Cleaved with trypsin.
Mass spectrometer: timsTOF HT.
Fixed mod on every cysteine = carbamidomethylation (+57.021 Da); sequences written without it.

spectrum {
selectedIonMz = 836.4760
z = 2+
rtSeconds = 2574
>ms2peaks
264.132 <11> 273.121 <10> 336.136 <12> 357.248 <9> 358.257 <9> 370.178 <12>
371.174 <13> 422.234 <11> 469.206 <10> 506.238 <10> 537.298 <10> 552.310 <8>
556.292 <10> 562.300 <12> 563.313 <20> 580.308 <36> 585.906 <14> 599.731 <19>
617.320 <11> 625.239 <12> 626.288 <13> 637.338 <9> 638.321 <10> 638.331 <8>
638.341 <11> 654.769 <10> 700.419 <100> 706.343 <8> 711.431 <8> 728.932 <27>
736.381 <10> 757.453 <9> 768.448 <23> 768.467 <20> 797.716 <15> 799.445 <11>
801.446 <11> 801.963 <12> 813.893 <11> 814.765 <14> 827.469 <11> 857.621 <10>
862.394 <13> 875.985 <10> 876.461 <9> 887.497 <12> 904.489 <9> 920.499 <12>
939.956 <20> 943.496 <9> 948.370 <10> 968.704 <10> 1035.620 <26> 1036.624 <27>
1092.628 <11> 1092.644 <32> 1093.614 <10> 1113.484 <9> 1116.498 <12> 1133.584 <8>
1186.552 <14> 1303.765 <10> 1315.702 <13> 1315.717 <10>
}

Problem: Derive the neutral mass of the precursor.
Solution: 1670.937 Da, the result of (m/z minus 1.00728) times 2.

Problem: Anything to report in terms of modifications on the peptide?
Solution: No, none.

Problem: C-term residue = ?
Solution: K = lysine.

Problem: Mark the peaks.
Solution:
357.248	y3
711.431	y7
768.467	y8
1035.620	y11
1092.644	y12
700.419	y15^2
728.932	y16^2
757.453	y17^2
273.121	b4
370.178	b5
580.308	b7
637.338	b8
904.489	b11
1315.702	b16
562.300	b7-H2O
943.496	b12-H2O
827.469	precursor-H2O^2
1036.624	y11 iso1

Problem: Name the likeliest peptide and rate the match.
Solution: ASGGPPIGPAVGPTGVPIK [high]

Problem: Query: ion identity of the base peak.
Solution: mz=700.419; ion=y15^2; description=the last 15 residues (PPIGPAVGPTGVPIK), charge 2+

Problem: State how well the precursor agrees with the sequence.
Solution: The error is +1.1 ppm relative to the theoretical m/z of 836.4751.

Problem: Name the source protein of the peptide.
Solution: Large ribosomal subunit protein uL11 (rpl11, A0ABY6HYH7), residues 16 to 34.

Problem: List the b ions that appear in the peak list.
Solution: b4, b5, b7, b8, b11 and b16.